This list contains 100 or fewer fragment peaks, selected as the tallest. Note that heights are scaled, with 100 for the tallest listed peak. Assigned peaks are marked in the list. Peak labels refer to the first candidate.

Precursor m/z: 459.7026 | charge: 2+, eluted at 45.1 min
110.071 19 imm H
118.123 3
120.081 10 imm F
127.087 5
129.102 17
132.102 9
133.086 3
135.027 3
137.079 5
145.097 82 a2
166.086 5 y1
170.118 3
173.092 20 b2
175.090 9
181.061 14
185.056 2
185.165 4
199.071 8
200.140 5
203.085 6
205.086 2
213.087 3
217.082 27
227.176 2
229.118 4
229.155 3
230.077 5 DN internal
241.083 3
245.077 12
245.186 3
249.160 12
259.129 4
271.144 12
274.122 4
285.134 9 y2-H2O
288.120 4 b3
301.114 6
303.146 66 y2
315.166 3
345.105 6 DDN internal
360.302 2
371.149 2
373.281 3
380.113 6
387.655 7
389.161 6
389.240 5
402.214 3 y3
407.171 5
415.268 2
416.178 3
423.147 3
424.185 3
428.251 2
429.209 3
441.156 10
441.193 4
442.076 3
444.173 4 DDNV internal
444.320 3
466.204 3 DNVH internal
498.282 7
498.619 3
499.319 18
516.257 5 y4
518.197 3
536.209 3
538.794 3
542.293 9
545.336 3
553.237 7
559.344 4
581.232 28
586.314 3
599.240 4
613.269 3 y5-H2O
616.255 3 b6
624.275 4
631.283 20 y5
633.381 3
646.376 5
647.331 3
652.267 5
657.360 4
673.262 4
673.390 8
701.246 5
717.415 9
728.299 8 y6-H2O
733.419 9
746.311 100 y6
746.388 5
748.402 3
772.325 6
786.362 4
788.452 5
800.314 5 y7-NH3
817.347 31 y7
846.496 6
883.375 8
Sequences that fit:
  TADDNVHF: very strong, 99%
PTMs: none; Elemental formula: C39H55N11O15; Calculated mass: 917.3879 Da; Error: +3.0 ppm; Share of listed intensity explained: 47%; Cleavages seen: 7 of 7; Observed mass: 917.391 Da; Order not shown by the fragments: none
Probable second peptide in the scan: DENDAKIL (2+, m/z 459.23): y1 132.102, b2 245.077, y2 245.186, y3 373.281, y4 444.320, y5 559.344, y6 673.390, b7 786.362

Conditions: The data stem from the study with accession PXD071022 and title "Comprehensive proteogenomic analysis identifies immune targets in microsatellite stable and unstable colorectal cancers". The sample originates from Homo sapiens. The sample: material: primary tumor tissue (large intestine); clinical group: colorectal adenocarcinoma; extract: HLA class I peptides (W6/32 immunoprecipitation). Peptides analyzed as is, no protease digest. Measurements were performed with Orbitrap Ascend as the instrument.